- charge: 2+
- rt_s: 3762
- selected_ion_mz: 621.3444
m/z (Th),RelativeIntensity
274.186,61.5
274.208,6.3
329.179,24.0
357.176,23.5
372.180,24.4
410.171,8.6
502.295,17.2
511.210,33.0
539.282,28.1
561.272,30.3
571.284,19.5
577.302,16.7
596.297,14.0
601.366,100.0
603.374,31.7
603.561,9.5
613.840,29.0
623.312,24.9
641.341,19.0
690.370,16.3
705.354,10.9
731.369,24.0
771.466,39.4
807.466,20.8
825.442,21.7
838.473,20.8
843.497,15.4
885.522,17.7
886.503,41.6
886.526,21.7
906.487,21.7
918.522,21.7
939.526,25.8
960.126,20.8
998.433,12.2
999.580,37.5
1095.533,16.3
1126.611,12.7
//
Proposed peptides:
1. ENINGIVLDVR, probability 99%
Modifications: none; Elemental formula: C53H92N16O18; Monoisotopic mass: 1240.6776 Da; Precursor mass error: -2.7 ppm; Intensity explained: 36%; Bond coverage: 5 of 10; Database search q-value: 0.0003; Order taken from the database: E1-I3, G5-I6, L8-D9, V10-R11
Ions assigned: 601.366 y5, 274.186 y2, 771.466 y7, 511.210 b5-NH3, 623.312 b6-H2O, 329.179 a3, 357.176 b3, 885.522 y8, 502.295 y4

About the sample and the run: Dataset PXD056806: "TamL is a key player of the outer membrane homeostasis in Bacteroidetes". Sample organism: Flavobacterium johnsoniae. The sample: medium: CYE medium. Proteins were cut into peptides with trypsin. Data were collected on timsTOF Pro.